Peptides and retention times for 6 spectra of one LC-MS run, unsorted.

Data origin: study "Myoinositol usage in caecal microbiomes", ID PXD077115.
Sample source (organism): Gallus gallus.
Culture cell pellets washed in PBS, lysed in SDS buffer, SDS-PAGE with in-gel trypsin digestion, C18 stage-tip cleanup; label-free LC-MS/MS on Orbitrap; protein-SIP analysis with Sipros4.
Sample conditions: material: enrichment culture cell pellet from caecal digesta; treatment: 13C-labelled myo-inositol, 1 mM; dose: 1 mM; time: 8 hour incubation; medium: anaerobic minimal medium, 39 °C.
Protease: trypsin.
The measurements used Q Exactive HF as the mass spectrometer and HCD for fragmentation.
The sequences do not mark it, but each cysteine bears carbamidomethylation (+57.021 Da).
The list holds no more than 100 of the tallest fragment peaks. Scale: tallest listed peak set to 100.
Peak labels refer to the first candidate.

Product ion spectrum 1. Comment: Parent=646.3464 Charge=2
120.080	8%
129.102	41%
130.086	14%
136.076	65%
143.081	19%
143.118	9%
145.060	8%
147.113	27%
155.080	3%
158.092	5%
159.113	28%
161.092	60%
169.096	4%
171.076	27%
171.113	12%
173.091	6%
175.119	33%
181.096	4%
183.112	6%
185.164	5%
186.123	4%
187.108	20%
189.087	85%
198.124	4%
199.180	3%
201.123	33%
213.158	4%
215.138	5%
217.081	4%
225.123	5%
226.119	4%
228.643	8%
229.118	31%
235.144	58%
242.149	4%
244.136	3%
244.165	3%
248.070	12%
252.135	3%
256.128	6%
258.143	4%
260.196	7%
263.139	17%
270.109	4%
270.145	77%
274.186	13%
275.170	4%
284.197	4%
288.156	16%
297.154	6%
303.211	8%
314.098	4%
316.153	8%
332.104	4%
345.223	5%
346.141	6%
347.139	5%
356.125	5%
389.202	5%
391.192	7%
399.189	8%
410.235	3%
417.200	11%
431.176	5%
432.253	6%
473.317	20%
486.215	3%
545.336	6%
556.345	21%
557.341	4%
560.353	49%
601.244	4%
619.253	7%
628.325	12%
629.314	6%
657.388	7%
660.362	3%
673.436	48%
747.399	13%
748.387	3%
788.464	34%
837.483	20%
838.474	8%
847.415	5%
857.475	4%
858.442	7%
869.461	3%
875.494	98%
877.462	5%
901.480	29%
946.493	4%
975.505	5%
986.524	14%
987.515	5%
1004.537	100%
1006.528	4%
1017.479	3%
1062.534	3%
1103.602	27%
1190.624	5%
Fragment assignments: 147.113 = y1, 303.211 = y2, 473.317 = y4, 560.353 = y5, 673.436 = y6, 788.464 = y7, 875.494 = y8, 1004.537 = y9, 1103.602 = y10, 1190.624 = y11, 189.087 = b2, 288.156 = b3, 417.200 = b4, 619.253 = b6, 129.102 = y1-18, 130.086 = y1-17, 857.475 = y8-18, 986.524 = y9-18, 987.515 = y9-17, 171.076 = b2-18, 270.145 = b3-18, 399.189 = b4-18, 486.215 = b5-18, 601.244 = b6-18, 161.092 = a2, 389.202 = a4, 143.118 = internal GL-28, 145.060 = internal SG, 159.113 = internal SV-28, 169.096 = internal SV-18, 171.113 = internal GL, 183.112 = internal IS-18, 187.108 = internal SV, 201.123 = internal IS, 217.081 = internal ES, 229.118 = internal VE, 258.143 = internal ISG, 316.153 = internal SVE, 431.176 = internal VESD
ID: TSVESDISGLRK (0.99)
tR = 20.2 min

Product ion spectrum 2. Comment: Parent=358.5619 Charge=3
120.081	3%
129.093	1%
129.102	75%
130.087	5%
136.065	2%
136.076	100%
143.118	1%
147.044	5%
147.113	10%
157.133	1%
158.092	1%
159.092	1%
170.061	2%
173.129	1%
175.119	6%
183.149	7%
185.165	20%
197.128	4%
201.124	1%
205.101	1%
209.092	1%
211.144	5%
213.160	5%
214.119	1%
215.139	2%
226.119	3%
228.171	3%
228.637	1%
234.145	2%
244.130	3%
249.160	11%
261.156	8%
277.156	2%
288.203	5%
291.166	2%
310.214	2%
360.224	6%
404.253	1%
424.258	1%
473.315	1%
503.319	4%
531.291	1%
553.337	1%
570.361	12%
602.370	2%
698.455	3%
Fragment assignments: 147.113 = y1, 261.156 = y2, 360.224 = y3, 570.361 = y5, 698.455 = y6, 277.156 = b2, 129.102 = y1-18, 130.087 = y1-17, 244.130 = y2-17, 553.337 = y5-17, 249.160 = a2, 183.149 = internal PI-28, 185.165 = internal LV-28, 211.144 = internal PI, 213.160 = internal LV, 214.119 = internal VN, 228.171 = internal VK, 310.214 = internal PIV, 424.258 = internal PIVN, 136.076 = Imm-Y
ID: YLVKPIVNK (0.99)
tR = 19.4 min

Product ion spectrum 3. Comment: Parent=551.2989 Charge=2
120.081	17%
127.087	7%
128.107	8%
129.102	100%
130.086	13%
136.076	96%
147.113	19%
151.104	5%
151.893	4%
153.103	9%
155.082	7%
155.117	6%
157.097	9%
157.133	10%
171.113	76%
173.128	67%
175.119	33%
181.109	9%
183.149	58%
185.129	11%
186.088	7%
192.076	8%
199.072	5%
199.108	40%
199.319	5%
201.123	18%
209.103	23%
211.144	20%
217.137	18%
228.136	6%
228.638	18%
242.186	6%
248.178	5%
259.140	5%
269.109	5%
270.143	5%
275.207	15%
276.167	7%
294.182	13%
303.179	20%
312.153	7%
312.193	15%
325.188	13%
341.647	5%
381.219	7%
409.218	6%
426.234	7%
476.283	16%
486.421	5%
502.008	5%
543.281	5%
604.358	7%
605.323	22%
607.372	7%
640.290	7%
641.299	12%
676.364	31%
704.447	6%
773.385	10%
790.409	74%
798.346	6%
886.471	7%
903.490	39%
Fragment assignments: 175.119 = y1, 276.167 = y2, 476.283 = y4, 605.323 = y5, 676.364 = y6, 790.409 = y7, 903.490 = y8, 199.108 = b2, 312.193 = b3, 426.234 = b4, 259.140 = y2-17, 773.385 = y7-17, 886.471 = y8-17, 294.182 = b3-18, 171.113 = a2, 325.188 = internal PLN
ID: TPLNAESLTR (0.99)
tR = 21.6 min

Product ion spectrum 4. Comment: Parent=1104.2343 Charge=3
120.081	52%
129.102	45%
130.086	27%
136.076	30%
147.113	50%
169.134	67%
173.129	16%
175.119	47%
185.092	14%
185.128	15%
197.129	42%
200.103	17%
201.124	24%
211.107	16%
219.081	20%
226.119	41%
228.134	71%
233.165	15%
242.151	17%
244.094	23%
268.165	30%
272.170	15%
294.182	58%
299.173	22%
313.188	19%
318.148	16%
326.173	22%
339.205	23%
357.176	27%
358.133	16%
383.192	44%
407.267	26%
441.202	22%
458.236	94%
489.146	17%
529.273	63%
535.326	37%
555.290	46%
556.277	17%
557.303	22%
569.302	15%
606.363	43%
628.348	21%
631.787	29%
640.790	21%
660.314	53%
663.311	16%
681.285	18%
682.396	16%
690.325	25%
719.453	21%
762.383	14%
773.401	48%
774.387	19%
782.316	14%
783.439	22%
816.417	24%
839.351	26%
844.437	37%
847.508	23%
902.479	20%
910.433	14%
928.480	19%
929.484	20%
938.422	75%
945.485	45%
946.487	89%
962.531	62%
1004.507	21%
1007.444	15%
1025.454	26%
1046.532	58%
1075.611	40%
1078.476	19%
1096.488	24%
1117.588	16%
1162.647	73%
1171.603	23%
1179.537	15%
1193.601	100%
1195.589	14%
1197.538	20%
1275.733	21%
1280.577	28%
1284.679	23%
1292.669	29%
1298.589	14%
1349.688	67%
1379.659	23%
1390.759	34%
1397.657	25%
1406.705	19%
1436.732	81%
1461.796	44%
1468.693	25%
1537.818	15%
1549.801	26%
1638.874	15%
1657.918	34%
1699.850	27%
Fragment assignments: 175.119 = y1, 458.236 = y4, 529.273 = y5, 660.314 = y6, 773.401 = y7, 844.437 = y8, 945.485 = y9, 1046.532 = y10, 1193.601 = y11, 1292.669 = y12, 1349.688 = y13, 1436.732 = y14, 1549.801 = y15, 946.487 = b8, 1171.603 = b10, 1284.679 = b11, 928.480 = b8-18, 929.484 = b17-17^2, 313.188 = a3, 200.103 = internal AAG, 226.119 = internal APG, 339.205 = internal PQL, 441.202 = internal PDDI, 628.348 = internal PQLFAA, 120.081 = Imm-F, 136.076 = Imm-Y
ID: KPDDILTYPQLFAAGMLSGVFTTAIMAPGER (0.99)
tR = 52.7 min

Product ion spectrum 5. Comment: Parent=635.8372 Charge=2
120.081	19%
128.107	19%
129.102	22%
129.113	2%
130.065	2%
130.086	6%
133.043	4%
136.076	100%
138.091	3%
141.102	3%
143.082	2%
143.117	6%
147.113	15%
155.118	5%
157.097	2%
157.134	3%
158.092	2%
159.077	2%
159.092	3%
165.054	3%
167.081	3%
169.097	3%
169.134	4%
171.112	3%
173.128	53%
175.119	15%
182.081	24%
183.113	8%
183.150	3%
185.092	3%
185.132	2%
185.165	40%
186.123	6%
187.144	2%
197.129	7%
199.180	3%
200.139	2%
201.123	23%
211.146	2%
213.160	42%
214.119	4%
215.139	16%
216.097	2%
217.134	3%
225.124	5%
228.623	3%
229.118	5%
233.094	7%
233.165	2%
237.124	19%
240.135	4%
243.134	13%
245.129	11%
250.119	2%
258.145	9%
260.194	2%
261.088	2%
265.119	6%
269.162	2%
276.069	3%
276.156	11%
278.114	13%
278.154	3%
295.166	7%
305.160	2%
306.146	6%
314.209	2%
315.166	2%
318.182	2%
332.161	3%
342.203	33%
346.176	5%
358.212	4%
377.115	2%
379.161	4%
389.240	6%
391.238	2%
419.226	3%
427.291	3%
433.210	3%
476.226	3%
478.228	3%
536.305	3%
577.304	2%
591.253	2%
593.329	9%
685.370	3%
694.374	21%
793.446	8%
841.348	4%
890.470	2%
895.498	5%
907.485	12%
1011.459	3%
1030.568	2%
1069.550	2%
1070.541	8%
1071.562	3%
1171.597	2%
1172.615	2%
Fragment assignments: 147.113 = y1, 276.156 = y2, 389.240 = y3, 536.305 = y4, 593.329 = y5, 694.374 = y6, 793.446 = y7, 907.485 = y8, 1070.541 = y9, 1171.597 = y10, 201.123 = b2, 478.228 = b4, 577.304 = b5, 129.102 = y1-18, 130.086 = y1-17, 258.145 = y2-18, 890.470 = y8-17, 183.113 = b2-18, 346.176 = b3-18, 173.128 = a2, 159.077 = internal TG, 186.123 = internal NV-28, 214.119 = internal NV, 215.139 = internal IE-28, 225.124 = internal IE-18, 237.124 = internal TY-28, 243.134 = internal IE, 250.119 = internal YN-28, 265.119 = internal TY, 278.114 = internal YN, 306.146 = internal TGF, 315.166 = internal NVT, 318.182 = internal GFI, 379.161 = internal TYN, 419.226 = internal TGFI, 120.081 = Imm-F, 136.076 = Imm-Y
ID: VTYNVTGFIEK (0.99)
tR = 31.1 min

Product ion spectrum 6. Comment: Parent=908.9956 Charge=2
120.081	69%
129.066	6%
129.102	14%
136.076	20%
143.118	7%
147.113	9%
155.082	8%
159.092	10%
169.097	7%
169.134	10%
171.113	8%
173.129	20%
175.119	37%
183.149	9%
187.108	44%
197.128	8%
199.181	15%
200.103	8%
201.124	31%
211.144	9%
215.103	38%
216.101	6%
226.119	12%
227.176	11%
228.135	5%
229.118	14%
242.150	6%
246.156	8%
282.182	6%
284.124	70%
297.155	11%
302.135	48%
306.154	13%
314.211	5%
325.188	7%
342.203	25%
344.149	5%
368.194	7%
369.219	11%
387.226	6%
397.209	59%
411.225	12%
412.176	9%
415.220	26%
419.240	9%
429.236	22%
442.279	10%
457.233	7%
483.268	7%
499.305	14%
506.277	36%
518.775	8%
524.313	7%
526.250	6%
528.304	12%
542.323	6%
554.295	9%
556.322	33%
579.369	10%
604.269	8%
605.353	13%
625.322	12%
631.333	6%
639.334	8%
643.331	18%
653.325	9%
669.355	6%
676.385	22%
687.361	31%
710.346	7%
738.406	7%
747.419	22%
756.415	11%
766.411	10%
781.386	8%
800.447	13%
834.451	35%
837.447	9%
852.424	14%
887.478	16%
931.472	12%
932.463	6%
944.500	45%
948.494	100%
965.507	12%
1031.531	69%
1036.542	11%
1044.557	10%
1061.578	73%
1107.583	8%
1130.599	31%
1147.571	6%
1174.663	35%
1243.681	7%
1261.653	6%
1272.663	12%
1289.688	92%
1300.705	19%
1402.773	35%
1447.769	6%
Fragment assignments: 175.119 = y1, 419.240 = y3, 506.277 = y4, 676.385 = y6, 747.419 = y7, 834.451 = y8, 948.494 = y9, 1061.578 = y10, 1174.663 = y11, 1289.688 = y12, 1402.773 = y13, 215.103 = b2, 302.135 = b3, 415.220 = b4, 528.304 = b5, 643.331 = b6, 756.415 = b7, 931.472 = y9-17, 1044.557 = y10-17, 1272.663 = y12-17, 284.124 = b3-18, 397.209 = b4-18, 625.322 = b6-18, 738.406 = b7-18, 187.108 = a2, 387.226 = a4, 143.118 = internal AV-28, 171.113 = internal AV, 173.129 = internal SL-28, 199.181 = internal LI-28, 201.124 = internal SL, 227.176 = internal LI, 228.135 = internal LN, 229.118 = internal ID, 242.150 = internal AAV, 342.203 = internal LID, 429.236 = internal SLID
ID: DVSLIDLLNSAAVSIMR (0.99)
tR = 53.1 min